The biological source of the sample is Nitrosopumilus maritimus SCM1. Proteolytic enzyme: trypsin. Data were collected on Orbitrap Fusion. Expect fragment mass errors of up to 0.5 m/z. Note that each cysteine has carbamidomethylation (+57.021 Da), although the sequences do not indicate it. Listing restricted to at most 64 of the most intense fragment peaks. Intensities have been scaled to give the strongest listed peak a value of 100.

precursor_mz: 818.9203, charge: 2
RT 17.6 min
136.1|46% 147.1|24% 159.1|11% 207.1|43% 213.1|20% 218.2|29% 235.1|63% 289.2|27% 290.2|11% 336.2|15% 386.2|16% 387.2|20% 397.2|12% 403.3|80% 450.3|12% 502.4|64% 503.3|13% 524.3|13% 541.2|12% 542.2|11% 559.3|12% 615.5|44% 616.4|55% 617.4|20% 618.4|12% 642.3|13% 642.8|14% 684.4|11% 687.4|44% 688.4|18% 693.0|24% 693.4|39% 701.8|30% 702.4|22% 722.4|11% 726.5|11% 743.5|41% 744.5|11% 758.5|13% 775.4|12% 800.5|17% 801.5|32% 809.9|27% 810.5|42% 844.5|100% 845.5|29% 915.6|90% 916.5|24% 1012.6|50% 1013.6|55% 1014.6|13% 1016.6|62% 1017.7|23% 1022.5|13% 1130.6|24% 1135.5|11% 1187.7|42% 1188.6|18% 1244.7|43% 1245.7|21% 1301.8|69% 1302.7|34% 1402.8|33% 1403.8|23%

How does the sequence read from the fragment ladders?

The precursor's neutral mass is 1635.826 Da, given m/z 818.9203 and charge 2+.

y fragments, read from the C-terminus, starting with one water and one proton (19.018):
y1 147.1: +128.1 = K/Q
y2 218.2: +71.1 = A
y3 289.2: +71.0 = A
y4 403.3: +114.1 = N
y5 502.4: +99.1 = V
y6 615.5: +113.1 = L/I
y7 743.5: +128.0 = K/Q
y8 844.5: +101.0 = T
y9 915.6: +71.1 = A
y10 1016.6: +101.0 = T
y11 1130.6: +114.0 = N
y12 1187.7: +57.1 = G
y13 1244.7: +57.0 = G
y14 1301.8: +57.1 = G
y15 1402.8: +101.0 = T
From the final y ion to the full peptide (MH+): 234.0 = a gap that fits A + Y, or F + S, or H + P, or M(+15.99) + S (order open)

The b ladder begins at 1.007 (a proton) and is read from the N-terminus:
b2 235.1: +234.1 = a gap that fits A + Y, or F + S, or H + P, or M(+15.99) + S (order open)
b3 336.2: +101.1 = T
b 450.3: +114.1 = a mass that would fit N, or G + G
b 722.4: +272.1 = an unassigned stretch
b 1022.5: +300.1 = a gap that fits H + Y, or N + W (order open)
b 1135.5: +113.0 = L/I

What the steps support is [234.1 Da]TGGGNTAT(K/Q)LVNAA(K/Q); they leave the rest open. Mass does not tell L from I, so L stands for either.

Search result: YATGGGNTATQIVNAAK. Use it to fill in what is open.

234.1 Da is YA, whose residues add up to 234.100.
Calculated mass 1635.822 Da; observed 1635.826 Da.

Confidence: high
Matched peaks:
ion	m/z
y8	844.5
y9	915.6
y4	403.3
y14	1301.8
y5	502.4
b2	235.1
y10	1016.6
y6	615.5
a2	207.1
y13	1244.7
y12	1187.7
y7	743.5
y14 iso1	1302.7
y15	1402.8
y15 2+	701.8
y8 iso1	845.5
y2	218.2
precursor-H2O 2+	809.9
y3	289.2
y11	1130.6
y15-H2O 2+	693.0
y9 iso1	916.5
y1	147.1
y15 iso1	1403.8
y10 iso1	1017.7
y13 iso1	1245.7
y12 iso1	1188.6
y4-NH3	386.2
b3	336.2
y5 iso1	503.3
b11	1022.5
y14-H2O 2+	642.3
b5	450.3
b9-H2O	775.4
b12	1135.5
b8	722.4
y7 iso1	744.5
y7-NH3	726.5